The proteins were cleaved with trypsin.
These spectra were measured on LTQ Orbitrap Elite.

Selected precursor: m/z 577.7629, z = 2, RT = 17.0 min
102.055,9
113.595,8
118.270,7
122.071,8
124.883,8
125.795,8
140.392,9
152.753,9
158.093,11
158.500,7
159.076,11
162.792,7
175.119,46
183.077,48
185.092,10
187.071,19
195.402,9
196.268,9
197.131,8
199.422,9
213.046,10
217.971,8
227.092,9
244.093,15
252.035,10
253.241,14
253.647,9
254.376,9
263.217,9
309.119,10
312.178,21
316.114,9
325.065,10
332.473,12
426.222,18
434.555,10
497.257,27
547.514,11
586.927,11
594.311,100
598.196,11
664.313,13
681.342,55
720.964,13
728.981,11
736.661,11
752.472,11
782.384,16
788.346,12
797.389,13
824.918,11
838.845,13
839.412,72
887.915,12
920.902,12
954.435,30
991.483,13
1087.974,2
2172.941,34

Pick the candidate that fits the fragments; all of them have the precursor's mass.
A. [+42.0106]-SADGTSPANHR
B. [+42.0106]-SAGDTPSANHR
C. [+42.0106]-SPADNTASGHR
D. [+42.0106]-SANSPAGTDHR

[+42.0106]-SADGTSPANHR, option A.

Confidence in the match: confident
Explained peaks: a1 102.055 | y1-NH3 158.093 | internal-GT 159.076 | y1 175.119 | b2-H2O 183.077 | internal-SP 185.092 | internal-AD 187.071 | internal-ADG 244.093 | y2 312.178 | b3 316.114 | y3 426.222 | y4 497.257 | y5 594.311 | y6-NH3 664.313 | y6 681.342 | y7 782.384 | y8 839.412 | y9 954.435